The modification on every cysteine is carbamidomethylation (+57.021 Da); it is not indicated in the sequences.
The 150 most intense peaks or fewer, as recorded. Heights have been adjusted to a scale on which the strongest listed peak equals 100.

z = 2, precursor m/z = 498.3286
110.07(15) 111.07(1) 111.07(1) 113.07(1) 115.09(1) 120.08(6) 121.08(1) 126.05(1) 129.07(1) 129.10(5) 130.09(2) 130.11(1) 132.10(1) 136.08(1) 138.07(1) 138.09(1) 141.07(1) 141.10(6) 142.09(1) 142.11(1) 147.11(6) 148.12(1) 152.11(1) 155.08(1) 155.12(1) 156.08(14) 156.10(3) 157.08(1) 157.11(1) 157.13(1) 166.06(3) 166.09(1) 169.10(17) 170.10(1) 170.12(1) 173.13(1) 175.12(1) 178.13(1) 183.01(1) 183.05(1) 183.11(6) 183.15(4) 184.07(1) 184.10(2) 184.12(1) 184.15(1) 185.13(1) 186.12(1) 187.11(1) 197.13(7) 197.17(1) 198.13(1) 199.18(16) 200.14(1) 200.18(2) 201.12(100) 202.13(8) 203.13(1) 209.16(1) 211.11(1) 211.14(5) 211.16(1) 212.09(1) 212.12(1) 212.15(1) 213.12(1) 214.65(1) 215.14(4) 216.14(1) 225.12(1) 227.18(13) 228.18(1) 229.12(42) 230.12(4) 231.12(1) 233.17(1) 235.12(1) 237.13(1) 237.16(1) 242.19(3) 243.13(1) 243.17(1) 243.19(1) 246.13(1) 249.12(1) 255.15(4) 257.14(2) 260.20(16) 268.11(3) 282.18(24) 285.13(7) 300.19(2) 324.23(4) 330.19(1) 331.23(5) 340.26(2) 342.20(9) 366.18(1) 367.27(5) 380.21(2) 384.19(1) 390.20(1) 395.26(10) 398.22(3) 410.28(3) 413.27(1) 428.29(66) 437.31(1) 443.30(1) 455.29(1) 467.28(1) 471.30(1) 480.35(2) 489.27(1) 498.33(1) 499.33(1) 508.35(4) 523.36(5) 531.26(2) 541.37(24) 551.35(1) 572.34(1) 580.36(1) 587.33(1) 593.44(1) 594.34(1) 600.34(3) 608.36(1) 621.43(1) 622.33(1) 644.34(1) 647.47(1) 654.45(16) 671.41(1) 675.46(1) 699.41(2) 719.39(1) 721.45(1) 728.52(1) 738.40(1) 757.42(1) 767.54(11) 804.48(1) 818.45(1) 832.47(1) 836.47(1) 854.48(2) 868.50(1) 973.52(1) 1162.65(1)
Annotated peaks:
y1-H2O: 129.10
y1-NH3: 130.09
y1-H2O M+1: 130.11
internal PA-CO: 141.10
internal PA-CO M+1: 142.11
y1: 147.11
y1 M+1: 148.12
internal AL-CO: 157.13
internal PA: 169.10
internal PA M+1: 170.10
internal LP-CO: 183.15
internal AL: 185.13
internal LL-CO: 199.18
internal LL-CO M+1: 200.18
a2: 201.12
a2 M+1: 202.13
a2 M+2: 203.13
b2-H2O: 211.11
internal LP: 211.14
y4 2+: 214.65
internal LL: 227.18
internal LL M+1: 228.18
b2: 229.12
b2 M+1: 230.12
b2 M+2: 231.12
y2-H2O: 242.19
y2-NH3: 243.17
y2-H2O M+1: 243.19
y2: 260.20
internal LPA: 282.18
internal ILP: 324.23
y3: 331.23
internal LLI: 340.26
b3: 342.20
internal ILPA: 395.26
y4-H2O: 410.28
y4: 428.29
internal LILP: 437.31
b4: 455.29
y5: 541.37
y6: 654.45
y7: 767.54
Candidate: DLLILPALK, 99%
PTMs: none
Chemical formula: C48H86N10O12
Matched intensity: 74%
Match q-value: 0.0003
Precursor neutral mass: 994.643 Da

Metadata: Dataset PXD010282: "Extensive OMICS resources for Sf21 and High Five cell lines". The study's record names Spodoptera frugiperda and Trichoplusia ni. The sample: strain: Sf21; material: cells; extract: tryptic peptides, high pH reversed-phase prefractionated; method: MaxQuant Andromeda peak list, HCD FTMS. Digestion enzyme: trypsin. Fragment m/z values are singly charged equivalents where a charge could be assigned, and as recorded otherwise.